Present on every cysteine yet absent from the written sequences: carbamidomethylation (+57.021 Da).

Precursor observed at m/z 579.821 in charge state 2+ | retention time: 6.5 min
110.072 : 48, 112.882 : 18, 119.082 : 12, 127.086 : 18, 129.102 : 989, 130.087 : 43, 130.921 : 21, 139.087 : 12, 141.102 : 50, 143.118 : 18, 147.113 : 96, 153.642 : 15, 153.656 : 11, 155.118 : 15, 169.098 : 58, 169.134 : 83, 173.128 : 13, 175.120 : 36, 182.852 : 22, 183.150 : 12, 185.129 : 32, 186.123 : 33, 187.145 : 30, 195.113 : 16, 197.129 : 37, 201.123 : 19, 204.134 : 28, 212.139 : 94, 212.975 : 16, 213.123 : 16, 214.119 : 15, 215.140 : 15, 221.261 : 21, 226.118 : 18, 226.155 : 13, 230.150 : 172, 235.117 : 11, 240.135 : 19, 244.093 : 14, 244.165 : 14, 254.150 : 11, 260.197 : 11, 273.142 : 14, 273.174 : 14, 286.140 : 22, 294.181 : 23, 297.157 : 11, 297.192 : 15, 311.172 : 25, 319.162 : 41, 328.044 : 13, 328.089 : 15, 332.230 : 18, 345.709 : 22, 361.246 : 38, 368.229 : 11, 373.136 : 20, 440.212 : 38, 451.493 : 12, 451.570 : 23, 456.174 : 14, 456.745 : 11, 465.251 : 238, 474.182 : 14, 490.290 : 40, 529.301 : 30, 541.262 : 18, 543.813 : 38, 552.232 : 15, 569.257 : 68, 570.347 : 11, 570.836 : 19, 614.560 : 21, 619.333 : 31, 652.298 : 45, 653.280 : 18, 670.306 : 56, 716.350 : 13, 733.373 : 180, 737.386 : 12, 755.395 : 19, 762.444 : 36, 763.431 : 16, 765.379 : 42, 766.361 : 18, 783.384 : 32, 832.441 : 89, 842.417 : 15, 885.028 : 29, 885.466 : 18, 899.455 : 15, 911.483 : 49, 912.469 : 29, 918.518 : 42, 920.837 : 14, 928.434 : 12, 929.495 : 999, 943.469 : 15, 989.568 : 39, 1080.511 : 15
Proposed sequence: TKPVNEETLK (prob. 99%)
Formula: C50H87N13O18; Theoretical neutral mass: 1157.6292 Da; Explained intensity: 72%; Cleavages seen: 9 of 9; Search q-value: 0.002; Measured neutral mass: 1157.627 Da; Order not fixed by the main ion series: none
Fragment annotation: 147.113 = y1; 260.197 = y2; 361.246 = y3; 490.290 = y4; 619.333 = y5; 733.373 = y6; 832.441 = y7; 929.495 = y8; 465.251 = y8++; 529.301 = y9++; 230.150 = b2; 899.455 = b8; 129.102 = y1-H2O; 130.087 = y1-NH3; 716.350 = y6-NH3; 911.483 = y8-H2O; 912.469 = y8-NH3; 456.745 = y8-NH3++; 212.139 = b2-H2O; 213.123 = b2-NH3; 169.134 = PV-CO internal; 186.123 = VN-CO internal; 187.145 = TL-CO internal; 197.129 = PV internal; 214.119 = VN internal; 215.140 = TL internal; 226.155 = KP internal; 244.093 = NE internal; 311.172 = PVN internal; 373.136 = NEE internal; 440.212 = PVNE internal; 474.182 = NEET internal; 569.257 = PVNEE internal; 670.306 = PVNEET internal

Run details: Derived from Saccharomyces cerevisiae. Conditions of this sample: material: affinity-purified protein complexes from cell lysate; medium: YPD rich medium; time: grown to OD600 1.0; extract: anti-FLAG or IgG bead affinity purification, on-bead trypsin digest. The proteins were cleaved with trypsin. Instrument and fragmentation method: Q Exactive HF, HCD.